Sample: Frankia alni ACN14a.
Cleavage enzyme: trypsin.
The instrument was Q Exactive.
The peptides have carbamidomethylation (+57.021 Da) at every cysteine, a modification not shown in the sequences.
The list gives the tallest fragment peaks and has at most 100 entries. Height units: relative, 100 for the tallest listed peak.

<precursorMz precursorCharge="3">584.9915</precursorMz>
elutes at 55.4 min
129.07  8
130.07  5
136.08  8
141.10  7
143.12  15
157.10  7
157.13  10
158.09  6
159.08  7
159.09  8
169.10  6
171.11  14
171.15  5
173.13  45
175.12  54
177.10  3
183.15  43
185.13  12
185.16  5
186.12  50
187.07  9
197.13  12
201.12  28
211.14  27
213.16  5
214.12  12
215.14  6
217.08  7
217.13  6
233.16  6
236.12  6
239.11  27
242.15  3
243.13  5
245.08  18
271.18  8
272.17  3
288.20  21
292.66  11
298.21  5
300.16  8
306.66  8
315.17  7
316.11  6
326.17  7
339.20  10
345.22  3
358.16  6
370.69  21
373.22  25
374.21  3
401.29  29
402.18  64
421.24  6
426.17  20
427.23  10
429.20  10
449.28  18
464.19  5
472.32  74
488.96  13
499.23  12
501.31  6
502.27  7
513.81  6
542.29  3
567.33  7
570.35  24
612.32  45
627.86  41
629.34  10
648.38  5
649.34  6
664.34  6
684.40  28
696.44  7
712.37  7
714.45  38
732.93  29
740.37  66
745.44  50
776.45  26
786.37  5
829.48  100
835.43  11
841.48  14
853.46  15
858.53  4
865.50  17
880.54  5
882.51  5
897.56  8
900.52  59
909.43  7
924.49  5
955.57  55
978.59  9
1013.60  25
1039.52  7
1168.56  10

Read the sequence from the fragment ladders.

Given a precursor m/z of 584.9915 and a charge of 3+, the neutral mass equals 1751.953 Da.

y ladder from the C-terminus, baseline water + proton = 19.018:
y1 175.12: +156.10 = R
y2 288.20: +113.08 = L/I
y3 401.29: +113.09 = L/I
y4 472.32: +71.03 = A
y6 714.45: +242.13 = a gap that could be E + L/I, or K + N
y7 829.48: +115.03 = D
y8 900.52: +71.04 = A
y9 1013.60: +113.08 = L/I
Gap between the last y ion and the whole peptide (MH+): 739.36 = residues left unassigned

With a proton (1.007) as the starting point, the b ladder from the N-terminus reads:
b2 239.11: +238.10 = a gap that could be H + T
b3 402.18: +163.07 = Y
b4 499.23: +97.05 = P
b5 612.32: +113.09 = L/I
b6 740.37: +128.05 = Q
b7 853.46: +113.09 = L/I
b8 924.49: +71.03 = A
b9 1039.52: +115.03 = D
b10 1168.56: +129.04 = E

Between the cleavages of b 1168.56 and y 472.32, by the precursor mass: 113.09 = L/I

Result: {238.10}YPLQLADELALLR, incomplete where a mass is shown. Leu and Ile weigh the same, so both are written L.

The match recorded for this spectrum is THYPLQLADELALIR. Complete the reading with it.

TH weighs 238.107, for the gap of 238.10.
The peptide's calculated mass is 1751.957 Da.

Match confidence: 0.99
Ion assignments: immonium Y (136.08), internal-LA-CO (157.13), y(1)-NH3 (158.09), internal-AD-CO (159.08), y(1) (175.12), internal-PL-CO (183.15), internal-LA (185.13), internal-AD (187.07), internal-PL (211.14), internal-EL-CO (215.14), internal-DE-CO (217.08), b(2) (239.11), internal-LQ (242.15), internal-EL (243.13), internal-DE (245.08), y(2)-NH3 (271.18), y(2) (288.20), internal-LAL (298.21), internal-LAD (300.16), b(5)++ (306.66), internal-ADE (316.11), internal-PLQ (339.20), internal-DEL (358.16), b(6)++ (370.69), internal-YPL (374.21), y(3) (401.29), b(3) (402.18), b(7)++ (427.23), internal-LADE (429.20), y(4) (472.32), b(4) (499.23), internal-YPLQ (502.27), b(5) (612.32), y(6)-H2O (696.44), a(6) (712.37), y(6) (714.45), b(6) (740.37), y(7) (829.48), b(7) (853.46), y(8)-H2O (882.51), y(8) (900.52), b(8) (924.49), y(9) (1013.60), b(9) (1039.52), b(10) (1168.56)